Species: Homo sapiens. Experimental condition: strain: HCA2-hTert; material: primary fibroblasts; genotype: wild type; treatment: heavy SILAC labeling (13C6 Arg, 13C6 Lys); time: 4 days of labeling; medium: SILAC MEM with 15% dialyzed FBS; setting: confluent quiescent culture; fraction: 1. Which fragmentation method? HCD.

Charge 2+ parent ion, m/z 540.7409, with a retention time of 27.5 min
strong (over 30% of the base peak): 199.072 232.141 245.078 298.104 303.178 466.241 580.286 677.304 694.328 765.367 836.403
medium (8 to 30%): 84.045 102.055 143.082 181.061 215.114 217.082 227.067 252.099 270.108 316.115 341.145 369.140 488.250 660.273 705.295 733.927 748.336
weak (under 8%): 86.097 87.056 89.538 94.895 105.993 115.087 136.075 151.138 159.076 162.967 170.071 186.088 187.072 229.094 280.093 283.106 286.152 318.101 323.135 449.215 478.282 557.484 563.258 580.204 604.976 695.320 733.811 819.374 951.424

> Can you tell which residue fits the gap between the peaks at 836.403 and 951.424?
The spacing comes out at 115.021. That corresponds to aspartate (D), residue mass 115.027.

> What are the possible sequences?
EDAANNYARG (high)

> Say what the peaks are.
694.328 [y6] | 303.178 [y3] | 580.286 [y5] | 298.104 [b3-H2O] | 765.367 [y7] | 466.241 [y4] | 836.403 [y8] | 245.078 [b2] | 677.304 [y6-NH3] | 232.141 [y2] | 227.067 [b2-H2O] | 316.115 [b3] | 102.055 [a1] | 217.082 [a2] | 84.045 [immonium E-H2O] | 369.140 [b4-H2O] | 748.336 [y7-NH3] | 143.082 [AA internal] | 215.114 [y2-NH3] | 229.094 [NN internal] | 563.258 [y5-NH3] | 951.424 [y9] | 186.088 [AN internal] | 115.087 [AA-CO internal] | 286.152 [y3-NH3] | 187.072 [DA internal] | 159.076 [DA-CO internal] | 87.056 [immonium N] | 136.075 [immonium Y] | 819.374 [y8-NH3] | 449.215 [y4-NH3]

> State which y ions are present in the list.
y2, y3, y4, y5, y6, y7, y8 and y9.